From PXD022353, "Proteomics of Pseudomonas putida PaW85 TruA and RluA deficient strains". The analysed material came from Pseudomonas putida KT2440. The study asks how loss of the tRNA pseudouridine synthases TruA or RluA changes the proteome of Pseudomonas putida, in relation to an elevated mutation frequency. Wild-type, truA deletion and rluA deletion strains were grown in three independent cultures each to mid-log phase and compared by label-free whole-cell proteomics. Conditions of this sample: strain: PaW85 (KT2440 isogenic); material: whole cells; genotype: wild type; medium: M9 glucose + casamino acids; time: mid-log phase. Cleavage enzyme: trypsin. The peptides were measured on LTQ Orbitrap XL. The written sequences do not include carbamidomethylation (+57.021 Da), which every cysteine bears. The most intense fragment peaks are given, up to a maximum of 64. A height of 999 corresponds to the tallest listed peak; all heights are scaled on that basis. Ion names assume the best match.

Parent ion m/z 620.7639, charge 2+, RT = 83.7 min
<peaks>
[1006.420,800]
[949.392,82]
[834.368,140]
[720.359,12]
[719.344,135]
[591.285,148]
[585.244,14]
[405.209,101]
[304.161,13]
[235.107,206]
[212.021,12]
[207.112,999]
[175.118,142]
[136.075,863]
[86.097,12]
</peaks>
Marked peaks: 175.118 = y1+ +R, 304.161 = y2+ +E, 405.209 = y3+ +T, 591.285 = y4+ +W, 719.344 = y5+ +Q, 834.368 = y6+ +D, 949.392 = y7+ +D, 1006.420 = y8+ +G, 585.244 = y9++ +Y, 235.107 = b2+ +AY, 207.112 = a2+, 136.075 = immonium Y
Best hit: AYGDDQWTER (prob. 0.99)
Matched intensity: 99% | Cleavages seen: 9 of 9 | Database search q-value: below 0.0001 | From protein: L-threonine aldolase (ltaE, Q88R13) | Protein positions: 34-43 | Observed mass: 1239.513 Da | Order not fixed by the main ion series: none